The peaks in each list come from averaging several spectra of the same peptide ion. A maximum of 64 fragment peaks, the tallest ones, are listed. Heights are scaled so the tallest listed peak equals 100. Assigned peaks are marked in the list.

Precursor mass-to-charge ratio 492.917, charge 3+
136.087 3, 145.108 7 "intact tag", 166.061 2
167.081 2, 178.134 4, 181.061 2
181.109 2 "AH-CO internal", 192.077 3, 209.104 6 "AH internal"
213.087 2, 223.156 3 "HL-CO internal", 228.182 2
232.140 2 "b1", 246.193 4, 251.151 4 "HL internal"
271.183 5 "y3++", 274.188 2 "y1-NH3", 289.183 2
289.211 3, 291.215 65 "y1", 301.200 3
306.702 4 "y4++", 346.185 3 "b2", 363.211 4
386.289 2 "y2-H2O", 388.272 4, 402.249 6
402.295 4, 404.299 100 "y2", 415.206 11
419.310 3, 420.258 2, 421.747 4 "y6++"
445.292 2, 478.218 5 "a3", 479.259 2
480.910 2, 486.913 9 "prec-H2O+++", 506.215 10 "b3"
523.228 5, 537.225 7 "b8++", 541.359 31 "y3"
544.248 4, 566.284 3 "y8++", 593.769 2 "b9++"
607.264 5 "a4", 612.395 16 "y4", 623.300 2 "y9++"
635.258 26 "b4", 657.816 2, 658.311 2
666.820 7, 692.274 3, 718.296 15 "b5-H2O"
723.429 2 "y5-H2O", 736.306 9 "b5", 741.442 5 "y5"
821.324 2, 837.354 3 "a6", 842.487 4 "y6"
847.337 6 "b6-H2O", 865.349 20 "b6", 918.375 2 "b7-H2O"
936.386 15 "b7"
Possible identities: {"(+144.10)-SNC(+57.02)ETEAHLK(+144.10)": "99%"}
Modifications: an iTRAQ 4-plex tag on the N-terminus, carbamidomethylation on C3 and an iTRAQ 4-plex tag on K10
Molecular formula: C55[13C]6H101N17[15N]2O21S
Monoisotopic mass: 1475.7282 Da
Intensity explained: 81%
Backbone bonds with an ion: 9 of 9

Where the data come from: Organism(s): Plasmodium falciparum. Precursors were fragmented using HCD.